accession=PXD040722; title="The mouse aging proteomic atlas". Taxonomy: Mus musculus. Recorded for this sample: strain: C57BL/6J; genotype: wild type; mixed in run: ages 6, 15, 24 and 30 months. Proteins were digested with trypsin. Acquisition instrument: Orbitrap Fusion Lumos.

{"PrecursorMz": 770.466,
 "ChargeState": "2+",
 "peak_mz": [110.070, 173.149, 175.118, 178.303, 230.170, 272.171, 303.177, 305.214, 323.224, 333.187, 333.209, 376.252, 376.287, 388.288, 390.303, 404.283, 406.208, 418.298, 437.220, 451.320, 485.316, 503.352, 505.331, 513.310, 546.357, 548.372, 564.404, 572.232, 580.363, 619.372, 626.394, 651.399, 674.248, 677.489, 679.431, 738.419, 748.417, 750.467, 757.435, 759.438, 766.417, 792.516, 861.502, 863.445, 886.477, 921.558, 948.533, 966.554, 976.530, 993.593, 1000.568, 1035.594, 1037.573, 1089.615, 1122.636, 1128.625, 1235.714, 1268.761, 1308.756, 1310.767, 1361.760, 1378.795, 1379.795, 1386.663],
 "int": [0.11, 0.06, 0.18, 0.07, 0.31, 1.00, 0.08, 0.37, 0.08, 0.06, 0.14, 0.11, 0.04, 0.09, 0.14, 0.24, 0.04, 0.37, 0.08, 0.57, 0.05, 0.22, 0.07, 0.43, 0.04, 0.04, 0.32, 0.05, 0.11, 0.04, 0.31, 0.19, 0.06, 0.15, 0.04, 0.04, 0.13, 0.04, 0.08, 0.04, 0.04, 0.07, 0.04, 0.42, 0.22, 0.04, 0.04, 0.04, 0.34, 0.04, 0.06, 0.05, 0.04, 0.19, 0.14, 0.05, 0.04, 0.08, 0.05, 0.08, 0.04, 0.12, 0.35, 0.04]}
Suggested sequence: (+304.21)-LSNEDILK(+304.21) (firm)
Chemical formula: C56[13C]14H120N12[15N]4O21
Intensity explained: 38%
Marked peaks:
mz,ion
305.214,cleaved tag
390.303,a1
418.298,b1
451.320,y1
505.331,b2
564.404,y2
619.372,b3
677.489,y3
748.417,b4
792.516,y4
863.445,b5
921.558,y5
948.533,a6
976.530,b6
1035.594,y6
1089.615,b7
1122.636,y7